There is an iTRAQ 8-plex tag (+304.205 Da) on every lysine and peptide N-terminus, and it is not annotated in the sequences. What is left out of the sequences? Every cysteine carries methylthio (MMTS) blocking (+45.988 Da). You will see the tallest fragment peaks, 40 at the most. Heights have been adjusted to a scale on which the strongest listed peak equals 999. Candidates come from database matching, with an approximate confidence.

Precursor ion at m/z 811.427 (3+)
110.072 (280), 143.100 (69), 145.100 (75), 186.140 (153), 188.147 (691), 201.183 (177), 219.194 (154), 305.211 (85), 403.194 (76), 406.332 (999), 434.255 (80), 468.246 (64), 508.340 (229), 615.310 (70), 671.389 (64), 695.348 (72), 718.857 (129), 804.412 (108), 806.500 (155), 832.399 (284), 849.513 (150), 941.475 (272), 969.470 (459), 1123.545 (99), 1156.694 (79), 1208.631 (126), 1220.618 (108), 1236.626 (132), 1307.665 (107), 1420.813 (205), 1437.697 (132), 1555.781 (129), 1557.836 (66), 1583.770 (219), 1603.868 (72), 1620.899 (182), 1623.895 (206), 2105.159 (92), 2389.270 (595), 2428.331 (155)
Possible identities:
- ESSSHHPGIAEFPSRGK picked at isotope +1 - 90%
Chemical formula: C92[13C]14H167N31[15N]2O32
Calculated monoisotopic mass: 2430.2865 Da
Species: Homo sapiens
Order taken from the database: P7-G8, P13-R15, G16-K17
Labelled peaks: 110.072 (imm H) | 305.211 (tag ion) | 434.255 (b1) | 468.246 (int(PGIAE)) | 508.340 (y2) | 615.310 (int(PGIAEF)) | 695.348 (b4) | 718.857 (b11^2+) | 941.475 (a6) | 969.470 (b6) | 1123.545 (b8) | 1208.631 (a9) | 1236.626 (b9) | 1307.665 (b10) | 1555.781 (a12) | 1583.770 (b12)

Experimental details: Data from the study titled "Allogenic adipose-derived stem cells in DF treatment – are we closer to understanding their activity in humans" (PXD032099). Sample organism: Homo sapiens. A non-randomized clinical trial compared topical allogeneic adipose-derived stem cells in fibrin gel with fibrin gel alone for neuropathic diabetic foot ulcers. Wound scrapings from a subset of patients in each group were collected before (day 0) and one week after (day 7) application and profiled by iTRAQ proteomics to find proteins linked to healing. Wound scrapings lysed, sonicated, methanol/chloroform precipitated, LysC/trypsin digested, iTRAQ 8-plex labelled in three sets, high-pH prefractionated, nanoUPLC reversed-phase LC-MS/MS on Q Exactive Orbitrap (HCD); MaxQuant search. Sample conditions: material: wound scraping; clinical group: neuropathic diabetic foot ulcer. Protease for the digest: trypsin. The mass spectrometer used for acquisition was Q Exactive. Peaks come from MaxQuant's processed lists, in which most multiply charged fragments are given as 1+.